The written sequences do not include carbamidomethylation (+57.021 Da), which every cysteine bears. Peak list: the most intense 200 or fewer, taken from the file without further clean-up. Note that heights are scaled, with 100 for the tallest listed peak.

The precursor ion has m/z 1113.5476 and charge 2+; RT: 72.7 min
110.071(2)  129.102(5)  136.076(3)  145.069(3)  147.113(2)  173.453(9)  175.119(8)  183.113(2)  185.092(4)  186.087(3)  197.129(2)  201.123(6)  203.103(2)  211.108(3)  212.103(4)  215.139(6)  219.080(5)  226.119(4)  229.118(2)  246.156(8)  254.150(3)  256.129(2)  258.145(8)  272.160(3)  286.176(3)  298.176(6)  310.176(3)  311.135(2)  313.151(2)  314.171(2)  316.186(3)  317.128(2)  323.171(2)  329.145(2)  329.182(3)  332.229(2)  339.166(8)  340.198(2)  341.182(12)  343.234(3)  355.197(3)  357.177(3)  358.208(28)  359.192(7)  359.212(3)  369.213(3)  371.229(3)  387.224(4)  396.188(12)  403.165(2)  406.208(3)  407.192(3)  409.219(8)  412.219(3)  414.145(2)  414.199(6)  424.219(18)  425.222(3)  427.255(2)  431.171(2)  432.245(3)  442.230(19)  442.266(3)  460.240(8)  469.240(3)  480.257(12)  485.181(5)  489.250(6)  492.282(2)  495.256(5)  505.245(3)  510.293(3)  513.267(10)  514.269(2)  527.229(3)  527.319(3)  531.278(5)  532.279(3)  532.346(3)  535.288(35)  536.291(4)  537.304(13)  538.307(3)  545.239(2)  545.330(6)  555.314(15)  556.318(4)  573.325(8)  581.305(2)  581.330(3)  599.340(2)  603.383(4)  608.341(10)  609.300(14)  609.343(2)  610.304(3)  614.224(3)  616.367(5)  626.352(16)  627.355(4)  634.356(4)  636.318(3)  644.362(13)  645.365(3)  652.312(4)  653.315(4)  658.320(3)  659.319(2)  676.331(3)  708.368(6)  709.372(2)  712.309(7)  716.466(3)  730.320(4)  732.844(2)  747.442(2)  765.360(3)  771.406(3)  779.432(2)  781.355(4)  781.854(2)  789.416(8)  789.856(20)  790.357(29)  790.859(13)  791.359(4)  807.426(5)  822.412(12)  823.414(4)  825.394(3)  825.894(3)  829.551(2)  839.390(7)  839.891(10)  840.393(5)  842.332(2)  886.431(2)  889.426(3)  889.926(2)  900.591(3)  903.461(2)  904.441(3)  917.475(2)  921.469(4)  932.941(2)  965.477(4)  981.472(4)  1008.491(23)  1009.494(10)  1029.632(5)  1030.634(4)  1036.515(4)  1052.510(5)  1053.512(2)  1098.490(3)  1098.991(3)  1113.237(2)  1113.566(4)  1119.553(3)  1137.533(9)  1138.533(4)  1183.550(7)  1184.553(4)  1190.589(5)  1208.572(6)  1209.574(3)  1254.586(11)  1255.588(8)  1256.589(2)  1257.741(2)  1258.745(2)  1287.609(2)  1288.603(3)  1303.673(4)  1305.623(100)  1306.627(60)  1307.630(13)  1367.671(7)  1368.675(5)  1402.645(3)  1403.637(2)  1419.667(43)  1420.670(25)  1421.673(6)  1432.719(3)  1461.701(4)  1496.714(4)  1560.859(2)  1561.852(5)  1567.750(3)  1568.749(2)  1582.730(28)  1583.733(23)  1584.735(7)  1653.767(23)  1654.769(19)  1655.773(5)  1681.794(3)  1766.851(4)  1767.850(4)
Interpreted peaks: 136.076 imm. Y; 175.119 y1; 185.092 int TT-H2O; 197.129 int IT-H2O; 203.103 int TT; 212.103 int NP; 215.139 int IT; 246.156 y2; 254.150 int GIT-H2O; 258.145 b3; 272.160 int GIT; 286.176 int TLA; 298.176 int ITT-H2O; 316.186 int ITT; 341.182 b4-H2O; 359.192 b4; 387.224 int TTLA; 409.219 y3; 432.245 a5; 442.230 b5-H2O; 460.240 b5; 480.257 y4; 545.330 a6; 555.314 b6-H2O; 556.318 b6-H2O 13C; 573.325 b6; 609.300 y5; 610.304 y5 13C; 616.367 a7; 626.352 b7-H2O; 627.355 b7-H2O 13C; 644.362 b7; 645.365 b7 13C; 653.315 y11++; 708.368 y6; 709.372 y6 13C; 779.432 a8; 789.416 b8-H2O; 807.426 b8; 822.412 y7; 823.414 y7 13C; 903.461 b9-H2O; 904.441 b9-NH3; 921.469 b9; 1008.491 y8; 1009.494 y8 13C; 1137.533 y9; 1138.533 y9 13C; 1208.572 y10; 1209.574 y10 13C; 1287.609 y11-H2O; 1288.603 y11-NH3; 1305.623 y11; 1306.627 y11 13C; 1307.630 y11 13C2; 1402.645 y12-NH3; 1403.637 y12-NH3 13C; 1419.667 y12; 1420.670 y12 13C; 1421.673 y12 13C2; 1582.730 y13; 1583.733 y13 13C; 1584.735 y13 13C2; 1653.767 y14; 1654.769 y14 13C; 1655.773 y14 13C2; 1766.851 y15; 1767.850 y15 13C
Top candidate: SGITTLAYNPAEWNVEAYAR (confidence 0.99)
Calculated mass: 2225.0753 Da
Matched intensity: 53%
Bond coverage: 17 of 19
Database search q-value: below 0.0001
Protein's organism: Sulfurospirillum multivorans
Likely interfering peptide: EVQGMNAELAMASLEFM[Oxidation]PNK [z=2] - 147.113 y1; 229.118 b2; 357.177 b3; 358.208 y3; 414.199 b4; 505.245 y4; 545.239 b5; 652.312 y5; 730.320 b7; 781.355 y6; 981.472 y8; 1052.510 y9; 1183.550 y10; 1254.586 y11; 1367.671 y12; 1496.714 y13; 1567.750 y14; 1681.794 y15

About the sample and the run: Species listed for the study: Sulfurospirillum multivorans and Sulfurospirillum cavolei NBRC 109482. The sample: material: cells; extract: crude extract, short SDS gel cleanup. The digest was prepared with trypsin. Acquisition: HCD on Orbitrap Fusion.